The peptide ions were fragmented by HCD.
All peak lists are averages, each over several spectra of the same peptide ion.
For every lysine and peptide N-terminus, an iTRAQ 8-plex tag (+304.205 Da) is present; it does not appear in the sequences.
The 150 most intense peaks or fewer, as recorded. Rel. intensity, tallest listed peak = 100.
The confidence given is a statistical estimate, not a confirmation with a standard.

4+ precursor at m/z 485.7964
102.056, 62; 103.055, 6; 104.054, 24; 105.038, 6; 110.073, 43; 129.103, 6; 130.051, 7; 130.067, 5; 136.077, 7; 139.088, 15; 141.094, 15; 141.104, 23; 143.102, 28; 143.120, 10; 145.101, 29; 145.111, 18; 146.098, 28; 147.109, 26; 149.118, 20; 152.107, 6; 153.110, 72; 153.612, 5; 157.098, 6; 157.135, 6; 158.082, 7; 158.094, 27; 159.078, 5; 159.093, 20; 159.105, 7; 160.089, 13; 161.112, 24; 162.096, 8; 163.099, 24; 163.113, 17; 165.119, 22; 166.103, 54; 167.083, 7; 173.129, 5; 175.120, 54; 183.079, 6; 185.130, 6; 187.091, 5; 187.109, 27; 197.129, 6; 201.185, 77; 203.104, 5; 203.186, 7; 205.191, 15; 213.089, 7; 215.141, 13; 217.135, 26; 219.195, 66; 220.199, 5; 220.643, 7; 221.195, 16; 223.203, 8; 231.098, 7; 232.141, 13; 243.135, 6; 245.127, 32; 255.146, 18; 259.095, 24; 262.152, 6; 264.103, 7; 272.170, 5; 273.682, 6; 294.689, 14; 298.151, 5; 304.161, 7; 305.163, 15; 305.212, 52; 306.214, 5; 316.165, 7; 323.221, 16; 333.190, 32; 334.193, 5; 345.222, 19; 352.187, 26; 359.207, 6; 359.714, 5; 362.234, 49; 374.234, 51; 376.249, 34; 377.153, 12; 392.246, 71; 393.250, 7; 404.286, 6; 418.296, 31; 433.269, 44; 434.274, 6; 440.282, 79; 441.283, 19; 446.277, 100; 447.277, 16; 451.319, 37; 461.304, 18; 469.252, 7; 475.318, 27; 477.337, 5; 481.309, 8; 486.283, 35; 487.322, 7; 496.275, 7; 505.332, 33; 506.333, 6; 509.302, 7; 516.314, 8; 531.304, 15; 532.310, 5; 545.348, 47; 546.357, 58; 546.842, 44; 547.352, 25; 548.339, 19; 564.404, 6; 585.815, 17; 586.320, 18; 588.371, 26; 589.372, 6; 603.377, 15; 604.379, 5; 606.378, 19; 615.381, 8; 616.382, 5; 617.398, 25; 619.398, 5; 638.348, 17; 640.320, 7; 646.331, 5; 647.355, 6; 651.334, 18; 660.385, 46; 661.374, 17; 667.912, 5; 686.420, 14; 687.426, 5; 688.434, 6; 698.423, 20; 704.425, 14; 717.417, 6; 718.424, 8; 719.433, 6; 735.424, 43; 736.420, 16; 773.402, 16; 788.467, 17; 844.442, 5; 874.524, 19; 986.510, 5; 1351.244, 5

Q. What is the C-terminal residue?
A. Arginine (R).

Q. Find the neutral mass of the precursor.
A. Neutral mass = 4 × (m/z − 1.00728) = 1939.156 Da.

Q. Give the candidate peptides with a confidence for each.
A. SLTEIKDVLASR
Chance of being right: 0.99
Alternative assignments: none close

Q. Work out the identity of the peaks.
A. 102.056 = E immonium, 158.094 = y1-NH3, 175.120 = y1, 245.127 = y2-NH3, 262.152 = y2, 305.212 = tag ion, 306.214 = tag ion iso1, 316.165 = y3-NH3, 333.190 = y3, 334.193 = y3 iso1, 359.714 = y10++++, 392.246 = b1, 393.250 = b1 iso1, 446.277 = y4, 447.277 = y4 iso1, 477.337 = a2, 505.332 = b2, 506.333 = b2 iso1, 545.348 = y5, 546.842 = y7++, 547.352 = y7++ iso1, 588.371 = b3-H2O, 589.372 = b3-H2O iso1, 603.377 = y8++, 606.378 = b3, 660.385 = y6, 667.912 = y9++, 698.423 = b7++, 717.417 = b4-H2O, 718.424 = y10++, 735.424 = b4, 736.420 = b4 iso1, 874.524 = b11-H2O++